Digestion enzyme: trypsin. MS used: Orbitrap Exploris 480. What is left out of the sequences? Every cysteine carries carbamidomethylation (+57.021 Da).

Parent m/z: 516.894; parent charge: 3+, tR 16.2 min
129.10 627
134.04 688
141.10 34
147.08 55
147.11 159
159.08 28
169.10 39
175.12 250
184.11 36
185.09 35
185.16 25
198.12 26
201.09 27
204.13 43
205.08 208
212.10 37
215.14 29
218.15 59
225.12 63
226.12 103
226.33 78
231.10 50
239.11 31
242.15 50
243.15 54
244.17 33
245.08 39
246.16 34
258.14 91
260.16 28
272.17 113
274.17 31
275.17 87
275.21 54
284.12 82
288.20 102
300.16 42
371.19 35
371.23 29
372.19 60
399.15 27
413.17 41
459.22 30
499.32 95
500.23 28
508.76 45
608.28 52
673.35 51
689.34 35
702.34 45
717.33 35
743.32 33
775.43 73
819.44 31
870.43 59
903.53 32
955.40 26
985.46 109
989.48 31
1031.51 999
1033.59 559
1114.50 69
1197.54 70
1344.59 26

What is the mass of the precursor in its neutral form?
That works out to 1547.660 Da: (m/z − 1.00728) × 3.

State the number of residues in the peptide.
The peptide has 14 residues.

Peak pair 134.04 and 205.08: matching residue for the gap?
Observed difference: 71.04. Matching residue: alanine (A). Residue mass: 71.04.

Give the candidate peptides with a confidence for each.
#1 NKESKDPADETEAD (0.98)

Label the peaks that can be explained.
134.04 is y1; 205.08 is y2; 243.15 is b2; 372.19 is b3; 459.22 is b4; 702.34 is b6; 870.43 is b8; 985.46 is b9; 1114.50 is b10; 608.28 is b11(2+); 1344.59 is b12; 226.12 is b2-17; 1197.54 is b11-18; 284.12 is int. DPA; 399.15 is int. DPAD; 413.17 is int. PADE

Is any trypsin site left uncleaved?
The enzyme failed to cut after K2 and K5, giving a count of 2.

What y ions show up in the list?
y1 and y2.